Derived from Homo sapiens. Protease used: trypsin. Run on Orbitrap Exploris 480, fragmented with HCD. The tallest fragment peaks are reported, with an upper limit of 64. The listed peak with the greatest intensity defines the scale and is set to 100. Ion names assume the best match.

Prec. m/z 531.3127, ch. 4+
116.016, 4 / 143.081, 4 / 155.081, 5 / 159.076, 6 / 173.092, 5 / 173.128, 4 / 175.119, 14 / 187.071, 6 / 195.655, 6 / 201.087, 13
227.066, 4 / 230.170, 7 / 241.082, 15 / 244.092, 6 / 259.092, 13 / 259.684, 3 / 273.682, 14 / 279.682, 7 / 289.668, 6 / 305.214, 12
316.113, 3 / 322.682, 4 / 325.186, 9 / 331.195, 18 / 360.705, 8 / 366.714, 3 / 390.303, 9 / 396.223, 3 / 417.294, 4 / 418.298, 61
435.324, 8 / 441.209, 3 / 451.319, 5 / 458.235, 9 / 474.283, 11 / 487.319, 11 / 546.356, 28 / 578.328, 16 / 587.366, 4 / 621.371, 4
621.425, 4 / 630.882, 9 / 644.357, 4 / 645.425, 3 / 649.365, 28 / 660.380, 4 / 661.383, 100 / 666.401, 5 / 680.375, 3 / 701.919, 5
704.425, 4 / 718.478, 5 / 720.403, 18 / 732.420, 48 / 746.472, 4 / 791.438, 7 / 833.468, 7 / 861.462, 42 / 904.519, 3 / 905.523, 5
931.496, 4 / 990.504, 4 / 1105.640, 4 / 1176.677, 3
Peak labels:
175.119	y(1)
458.235	y(4)
474.283	y(6)++
587.366	y(8)++
630.882	y(9)++
666.401	y(10)++
701.919	y(11)++
418.298	b(1)
578.328	b(2)
649.365	b(3)
720.403	b(4)
791.438	b(5)
441.209	y(4)-NH3
931.496	b(7)-H2O
390.303	a(1)
621.371	a(3)
305.214	whole tag
Candidate: (+304.21)-LC(+57.02)AAAASILGK(+304.21)PADR
Estimated probability: 0.99
Could also be: nothing close
Modifications: a TMTpro tag on the N-terminus, carbamidomethylation on C2 and a TMTpro tag on K11; Explained intensity: 31%; Bonds covered: 10 of 14; Neutral mass: 2121.222 Da; Residues whose order the peaks leave open: G10-K11, P12-D14